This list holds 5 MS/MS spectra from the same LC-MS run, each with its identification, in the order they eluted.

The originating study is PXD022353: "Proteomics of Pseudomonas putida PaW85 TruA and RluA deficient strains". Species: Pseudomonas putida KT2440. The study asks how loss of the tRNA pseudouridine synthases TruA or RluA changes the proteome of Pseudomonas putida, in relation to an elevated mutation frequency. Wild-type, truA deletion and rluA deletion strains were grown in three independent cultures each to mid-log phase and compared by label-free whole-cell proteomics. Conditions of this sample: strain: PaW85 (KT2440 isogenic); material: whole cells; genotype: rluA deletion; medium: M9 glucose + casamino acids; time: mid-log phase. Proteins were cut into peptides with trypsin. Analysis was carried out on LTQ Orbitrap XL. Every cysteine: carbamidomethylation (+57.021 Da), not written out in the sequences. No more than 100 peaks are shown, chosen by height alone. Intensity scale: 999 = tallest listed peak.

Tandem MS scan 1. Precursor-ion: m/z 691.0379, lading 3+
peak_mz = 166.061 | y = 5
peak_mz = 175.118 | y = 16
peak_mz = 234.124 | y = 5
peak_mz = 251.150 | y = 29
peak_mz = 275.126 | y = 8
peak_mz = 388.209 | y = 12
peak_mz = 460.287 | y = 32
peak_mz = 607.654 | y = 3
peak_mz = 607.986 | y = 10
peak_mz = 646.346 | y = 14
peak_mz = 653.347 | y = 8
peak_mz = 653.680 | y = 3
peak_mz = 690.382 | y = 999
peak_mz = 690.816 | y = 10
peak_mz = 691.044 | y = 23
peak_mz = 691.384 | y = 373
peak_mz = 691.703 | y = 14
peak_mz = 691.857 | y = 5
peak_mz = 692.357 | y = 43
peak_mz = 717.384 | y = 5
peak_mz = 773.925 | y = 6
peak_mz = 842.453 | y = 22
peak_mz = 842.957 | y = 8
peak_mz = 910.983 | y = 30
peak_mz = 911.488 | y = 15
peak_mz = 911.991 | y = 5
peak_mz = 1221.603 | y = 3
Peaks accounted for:
- y1 +R, 175.118
- y11, 1221.603
- y13++ +LV, 717.384
- y14++ +L, 773.925
- y15++ +H, 842.453
- y16++ +H, 910.983
- y16+++, 607.654
- y17+++ +H, 653.347
- b2 +IH, 251.150
- b3 +H, 388.209
- int(HH), 275.126
- y17+++ isotope, 653.680
- y15++ isotope, 842.957
- y16++ isotope, 911.488
- y16++ 2nd isotope, 911.991
Plausible peptides: {"IHHHLLVGENTKTDSITR": "90%"}
Molecular formula: C89H147N29O28 | Explained intensity: 10%

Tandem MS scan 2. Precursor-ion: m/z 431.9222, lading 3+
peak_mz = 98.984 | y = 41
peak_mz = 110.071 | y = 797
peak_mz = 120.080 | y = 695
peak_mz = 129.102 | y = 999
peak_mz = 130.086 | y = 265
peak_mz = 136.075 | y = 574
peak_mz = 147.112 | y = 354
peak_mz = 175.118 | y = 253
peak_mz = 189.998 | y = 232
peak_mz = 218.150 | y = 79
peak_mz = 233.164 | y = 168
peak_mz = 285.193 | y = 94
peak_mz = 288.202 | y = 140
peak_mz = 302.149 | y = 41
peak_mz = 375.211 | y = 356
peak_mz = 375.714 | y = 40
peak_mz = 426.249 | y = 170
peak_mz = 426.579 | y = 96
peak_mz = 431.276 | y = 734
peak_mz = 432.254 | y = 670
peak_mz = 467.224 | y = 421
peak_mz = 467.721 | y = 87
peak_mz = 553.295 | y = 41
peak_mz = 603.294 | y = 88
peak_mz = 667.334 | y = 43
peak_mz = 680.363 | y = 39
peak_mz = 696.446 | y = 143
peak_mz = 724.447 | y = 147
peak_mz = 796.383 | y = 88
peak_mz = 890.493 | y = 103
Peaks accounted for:
- y1 +K, 147.112
- y2 +A, 218.150
- y6, 680.363
- y8 +PL, 890.493
- y1-H2O, 129.102
- y1-NH3, 130.086
- parent-NH3+++, 426.249
- imm. F, 120.080
- imm. Y, 136.075
- parent-NH3+++ isotope, 426.579
Plausible peptides: {"KFKPLGEYLAK": "90%"}
Molecular formula: C63H100N14O15 | Explained intensity: 42%

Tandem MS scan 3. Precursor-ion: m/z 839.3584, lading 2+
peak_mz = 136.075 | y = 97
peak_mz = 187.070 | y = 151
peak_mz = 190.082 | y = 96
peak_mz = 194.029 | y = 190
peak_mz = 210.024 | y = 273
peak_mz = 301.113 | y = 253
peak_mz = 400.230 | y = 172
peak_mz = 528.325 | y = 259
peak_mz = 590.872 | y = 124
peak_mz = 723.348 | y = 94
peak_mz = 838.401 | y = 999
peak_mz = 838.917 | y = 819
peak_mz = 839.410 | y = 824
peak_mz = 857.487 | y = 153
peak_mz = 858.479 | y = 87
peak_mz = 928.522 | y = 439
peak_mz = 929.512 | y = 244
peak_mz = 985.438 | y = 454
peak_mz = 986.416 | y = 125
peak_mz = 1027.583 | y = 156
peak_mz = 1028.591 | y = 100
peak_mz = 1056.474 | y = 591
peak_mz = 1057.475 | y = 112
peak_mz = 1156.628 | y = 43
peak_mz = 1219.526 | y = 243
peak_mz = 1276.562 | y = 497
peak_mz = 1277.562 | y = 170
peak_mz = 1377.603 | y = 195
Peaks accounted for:
- y7, 723.348
- y9 +FD, 985.438
- y10 +A, 1056.474
- y11 +Y, 1219.526
- y12 +G, 1276.562
- y13 +T, 1377.603
- b3 +NGE, 301.113
- int(GE), 187.070
- imm. Y, 136.075
- y10 isotope, 1057.475
- y12 isotope, 1277.562
Plausible peptides: {"NGETGYAFDNNGGYAK": "90%"}
Molecular formula: C72H100N20O27 | Explained intensity: 36%

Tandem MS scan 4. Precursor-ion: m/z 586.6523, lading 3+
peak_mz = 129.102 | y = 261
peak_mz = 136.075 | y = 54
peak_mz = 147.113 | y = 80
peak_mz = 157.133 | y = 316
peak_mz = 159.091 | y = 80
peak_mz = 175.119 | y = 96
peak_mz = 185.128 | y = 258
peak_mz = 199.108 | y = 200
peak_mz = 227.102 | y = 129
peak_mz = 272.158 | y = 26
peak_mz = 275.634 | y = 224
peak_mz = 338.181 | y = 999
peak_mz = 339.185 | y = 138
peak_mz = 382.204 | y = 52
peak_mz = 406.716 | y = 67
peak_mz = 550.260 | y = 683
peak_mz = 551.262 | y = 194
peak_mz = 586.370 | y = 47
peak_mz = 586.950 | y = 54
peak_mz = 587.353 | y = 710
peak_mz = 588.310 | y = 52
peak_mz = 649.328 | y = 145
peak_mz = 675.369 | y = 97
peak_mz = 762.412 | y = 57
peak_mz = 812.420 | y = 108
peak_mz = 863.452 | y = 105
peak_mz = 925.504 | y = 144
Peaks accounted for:
- y1 +R, 175.119
- y2 +Y, 338.181
- y4 +PD, 550.260
- y4++, 275.634
- y5 +V, 649.328
- y6 +L, 762.412
- y7 +T, 863.452
- b2 +AL, 185.128
- b3 +S, 272.158
- a2, 157.133
- int(PGVQ), 382.204
- imm. Y, 136.075
- y2 isotope, 339.185
- y4 isotope, 551.262
Plausible peptides: {"ALSPGVQLETLVPDYR": "99%"}
Molecular formula: C79H128N20O25 | Explained intensity: 62%

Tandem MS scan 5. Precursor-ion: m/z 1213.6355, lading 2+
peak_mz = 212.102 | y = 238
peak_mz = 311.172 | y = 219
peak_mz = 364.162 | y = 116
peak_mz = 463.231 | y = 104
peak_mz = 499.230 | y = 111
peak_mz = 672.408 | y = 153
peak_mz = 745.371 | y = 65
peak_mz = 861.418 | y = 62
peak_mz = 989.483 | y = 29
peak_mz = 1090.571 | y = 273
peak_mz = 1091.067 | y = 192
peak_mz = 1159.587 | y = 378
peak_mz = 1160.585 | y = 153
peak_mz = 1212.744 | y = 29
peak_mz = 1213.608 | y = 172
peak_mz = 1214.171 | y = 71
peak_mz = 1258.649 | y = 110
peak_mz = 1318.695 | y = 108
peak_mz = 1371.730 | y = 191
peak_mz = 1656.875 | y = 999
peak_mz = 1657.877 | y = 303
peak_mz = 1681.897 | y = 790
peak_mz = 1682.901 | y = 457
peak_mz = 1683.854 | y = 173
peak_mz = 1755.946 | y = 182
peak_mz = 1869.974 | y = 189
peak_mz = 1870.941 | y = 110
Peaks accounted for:
- y3 +GCK, 364.162
- y4 +V, 463.231
- y8, 861.418
- y9 +Q, 989.483
- y11 +GL, 1159.587
- y12 +V, 1258.649
- y13 +L, 1371.730
- y16 +PNV, 1681.897
- y18 +GM, 1869.974
- y21++ +PNV, 1090.571
- b7, 745.371
- int(PN), 212.102
- int(PNV), 311.172
- int(PNVGM), 499.230
- y21++ isotope, 1091.067
- y11 isotope, 1160.585
- y16 isotope, 1682.901
Plausible peptides: {"VFPNVGMPNVLVGLQGNQVVGCK": "90%"}
Molecular formula: C107H176N30O30S2 | Explained intensity: 62%